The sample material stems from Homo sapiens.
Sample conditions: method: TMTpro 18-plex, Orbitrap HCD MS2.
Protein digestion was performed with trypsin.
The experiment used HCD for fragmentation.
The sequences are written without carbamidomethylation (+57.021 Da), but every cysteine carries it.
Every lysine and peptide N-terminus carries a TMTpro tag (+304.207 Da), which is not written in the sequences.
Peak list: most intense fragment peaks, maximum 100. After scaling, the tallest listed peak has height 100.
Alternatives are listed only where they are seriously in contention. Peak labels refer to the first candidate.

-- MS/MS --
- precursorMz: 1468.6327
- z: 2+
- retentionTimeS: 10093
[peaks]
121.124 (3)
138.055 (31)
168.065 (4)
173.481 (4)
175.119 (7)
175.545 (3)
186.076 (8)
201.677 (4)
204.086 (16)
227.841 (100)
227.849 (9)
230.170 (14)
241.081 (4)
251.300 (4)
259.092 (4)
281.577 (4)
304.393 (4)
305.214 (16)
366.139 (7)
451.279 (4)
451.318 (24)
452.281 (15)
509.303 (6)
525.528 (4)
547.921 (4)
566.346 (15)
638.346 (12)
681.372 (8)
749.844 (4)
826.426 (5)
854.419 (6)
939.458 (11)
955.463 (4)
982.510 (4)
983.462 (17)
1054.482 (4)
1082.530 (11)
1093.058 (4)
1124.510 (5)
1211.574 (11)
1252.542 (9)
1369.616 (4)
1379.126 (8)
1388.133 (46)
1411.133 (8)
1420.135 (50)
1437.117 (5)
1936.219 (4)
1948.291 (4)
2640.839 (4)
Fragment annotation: [(305.21, "tag ion"), (451.32, "y1"), (452.28, "b1"), (509.30, "b2"), (566.35, "y2"), (638.35, "b3"), (681.37, "y3"), (826.43, "a5"), (854.42, "b5"), (939.46, "y5"), (955.46, "a6"), (983.46, "b6"), (1054.48, "y6"), (1082.53, "b7"), (1211.57, "b8"), (1252.54, "y8-H3PO4")]
Ranking:
* FGESEEVEM[Oxidation]EVES[Phospho]DEEDDK: 0.90
Modifications: oxidation on M9 and phosphorylation on S13; Formula: C106[13C]14H185N22[15N]4O54PS; Calculated monoisotopic mass: 2935.2339 Da; Precursor error: +5.8 ppm; Explained intensity: 31%; Cleavages seen: 12 of 18; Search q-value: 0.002; Taxon: Homo sapiens; Precursor neutral mass: 2935.251 Da; Order taken from the database: S4-E5, M9-S13